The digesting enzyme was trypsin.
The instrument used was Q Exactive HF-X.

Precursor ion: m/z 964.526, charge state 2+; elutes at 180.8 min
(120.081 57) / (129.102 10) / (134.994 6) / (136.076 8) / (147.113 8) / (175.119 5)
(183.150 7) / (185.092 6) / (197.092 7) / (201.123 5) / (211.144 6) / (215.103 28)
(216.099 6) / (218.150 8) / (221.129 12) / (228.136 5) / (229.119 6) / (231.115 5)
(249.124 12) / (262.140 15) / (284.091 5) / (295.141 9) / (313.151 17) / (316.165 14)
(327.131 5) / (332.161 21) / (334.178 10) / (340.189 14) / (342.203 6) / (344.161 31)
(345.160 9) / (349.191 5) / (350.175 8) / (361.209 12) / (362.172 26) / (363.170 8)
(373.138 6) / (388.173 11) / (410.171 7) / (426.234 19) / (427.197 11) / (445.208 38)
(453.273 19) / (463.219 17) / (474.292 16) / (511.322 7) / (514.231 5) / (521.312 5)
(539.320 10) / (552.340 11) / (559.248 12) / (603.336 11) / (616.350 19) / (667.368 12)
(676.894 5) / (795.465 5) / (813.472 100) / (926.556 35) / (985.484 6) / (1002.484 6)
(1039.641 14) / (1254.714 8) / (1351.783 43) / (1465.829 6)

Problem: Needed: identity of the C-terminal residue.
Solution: Residue: lysine (K).

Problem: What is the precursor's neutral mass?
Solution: Neutral mass: 1927.037 Da; formula: (m/z − 1.00728) × 2.

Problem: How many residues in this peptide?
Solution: A total of 17 residues.

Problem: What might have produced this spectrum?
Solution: [Acetyl]-ATFTNPSQLLPLELVDK
Est. probability: 99%

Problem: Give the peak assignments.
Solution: 813.472 is y7; 120.081 is imm F; 1351.783 is y12; 445.208 is b4-H2O; 926.556 is y8; 344.161 is b3-H2O; 215.103 is b2; 362.172 is b3; 426.234 is internal-PSQL; 453.273 is internal-LPLE; 313.151 is internal-TNP; 463.219 is b4; 474.292 is y4; 262.140 is y2; 1039.641 is y9; 340.189 is internal-PLE; 559.248 is b5-H2O; 249.124 is internal-TF; 221.129 is internal-TF-CO; 667.368 is internal-PLELVD; 361.209 is y3; 603.336 is y5; 427.197 is internal-NPSQ; 552.340 is internal-PLELV; 539.320 is internal-PSQLL; 334.178 is a3; 129.102 is y1-H2O; 295.141 is internal-TNP-H2O; 147.113 is y1; 511.322 is y9-H2O++; 183.150 is internal-LP-CO; 197.092 is b2-H2O; 185.092 is internal-PS; 342.203 is internal-ELV; 211.144 is internal-LP; 1002.484 is b9; 1465.829 is y13; 216.099 is internal-TN; 795.465 is y7-H2O; 231.115 is internal-TF-H2O

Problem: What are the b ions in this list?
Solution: b2, b3, b4 and b9.